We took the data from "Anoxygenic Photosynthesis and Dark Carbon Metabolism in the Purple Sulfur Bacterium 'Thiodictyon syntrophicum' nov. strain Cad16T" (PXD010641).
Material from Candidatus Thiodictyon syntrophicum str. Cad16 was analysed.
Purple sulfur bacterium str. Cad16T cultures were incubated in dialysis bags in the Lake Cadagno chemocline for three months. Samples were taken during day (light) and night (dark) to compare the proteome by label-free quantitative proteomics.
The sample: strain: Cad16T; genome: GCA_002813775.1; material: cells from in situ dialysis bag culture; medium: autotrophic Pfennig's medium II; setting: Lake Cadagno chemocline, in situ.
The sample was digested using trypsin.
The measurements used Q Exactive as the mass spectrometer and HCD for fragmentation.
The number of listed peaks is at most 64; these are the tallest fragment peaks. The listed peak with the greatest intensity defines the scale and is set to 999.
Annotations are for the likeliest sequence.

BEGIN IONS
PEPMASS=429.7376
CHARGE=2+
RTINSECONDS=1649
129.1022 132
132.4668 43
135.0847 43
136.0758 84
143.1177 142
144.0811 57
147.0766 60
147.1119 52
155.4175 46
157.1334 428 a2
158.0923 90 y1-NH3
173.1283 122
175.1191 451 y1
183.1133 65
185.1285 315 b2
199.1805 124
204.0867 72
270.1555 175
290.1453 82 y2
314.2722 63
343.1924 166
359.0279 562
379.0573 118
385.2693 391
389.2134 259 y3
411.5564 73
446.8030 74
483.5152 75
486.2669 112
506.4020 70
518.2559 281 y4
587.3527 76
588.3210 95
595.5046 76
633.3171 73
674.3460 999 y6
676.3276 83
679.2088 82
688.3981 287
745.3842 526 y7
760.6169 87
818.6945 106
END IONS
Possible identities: {"LAGVEVDR": "very high"}
Modified residues: none; Molecular formula: C36H63N11O13; Calculated monoisotopic mass: 857.4607 Da; Precursor error: -0.0 ppm; Intensity explained: 47%; Bonds covered: 6 of 7; Protein: Large ribosomal subunit protein bL20 (rplT, A0A2K8UDK9); Precursor neutral mass: 857.461 Da